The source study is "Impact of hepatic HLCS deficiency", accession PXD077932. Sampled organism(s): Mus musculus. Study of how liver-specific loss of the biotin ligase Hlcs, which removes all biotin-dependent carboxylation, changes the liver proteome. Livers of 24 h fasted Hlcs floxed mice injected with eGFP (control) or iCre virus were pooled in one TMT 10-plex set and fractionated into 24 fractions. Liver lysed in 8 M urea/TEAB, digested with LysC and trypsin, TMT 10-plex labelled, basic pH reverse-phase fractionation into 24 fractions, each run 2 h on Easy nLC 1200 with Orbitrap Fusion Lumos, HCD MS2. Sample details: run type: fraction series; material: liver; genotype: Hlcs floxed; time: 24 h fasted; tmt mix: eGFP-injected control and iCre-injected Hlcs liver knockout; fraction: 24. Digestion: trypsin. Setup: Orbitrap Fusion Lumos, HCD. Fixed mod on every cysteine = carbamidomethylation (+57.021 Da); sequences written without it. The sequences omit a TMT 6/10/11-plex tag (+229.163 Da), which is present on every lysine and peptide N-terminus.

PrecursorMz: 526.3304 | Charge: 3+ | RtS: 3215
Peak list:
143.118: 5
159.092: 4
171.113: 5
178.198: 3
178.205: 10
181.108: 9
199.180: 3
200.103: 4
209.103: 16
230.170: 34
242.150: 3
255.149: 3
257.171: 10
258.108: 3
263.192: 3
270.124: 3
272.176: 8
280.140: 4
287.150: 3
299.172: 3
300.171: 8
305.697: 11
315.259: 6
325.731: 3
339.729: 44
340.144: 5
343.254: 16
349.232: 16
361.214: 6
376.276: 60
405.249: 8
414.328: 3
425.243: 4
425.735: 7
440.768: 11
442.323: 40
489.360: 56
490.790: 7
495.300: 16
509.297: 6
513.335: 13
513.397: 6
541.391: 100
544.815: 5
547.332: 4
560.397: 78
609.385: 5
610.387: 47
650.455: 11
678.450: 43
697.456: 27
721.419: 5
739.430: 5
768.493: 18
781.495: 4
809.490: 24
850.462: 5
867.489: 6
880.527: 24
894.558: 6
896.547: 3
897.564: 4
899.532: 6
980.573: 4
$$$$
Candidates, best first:
1. IVVHMAHALK (near certain)
Modified residues: only the fixed ones; Molecular formula: C67[13C]8H127N17[15N]2O15S; Precursor mass error: +0.3 ppm; Matched intensity: 74%; Backbone bonds with an ion: 9 of 9; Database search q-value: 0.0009; Protein: Acetyl-CoA acetyltransferase, mitochondrial (Acat1, Q8QZT1); Protein's organism: Mus musculus; Order taken from the database: none
Annotated peaks:
mz,ion
181.108,internal AH-CO
209.103,internal AH
230.170,whole tag
280.140,internal AHA
315.259,a1
339.729,b4++
340.144,internal HMA
343.254,b1
349.232,y4++
376.276,y1
405.249,b5++
414.328,a2
440.768,b6++
442.323,b2
489.360,y2
509.297,b7++
513.397,a3
541.391,b3
544.815,b8++
560.397,y3
650.455,a4
678.450,b4
697.456,y4
768.493,y5
781.495,a5
809.490,b5
880.527,b6
899.532,y6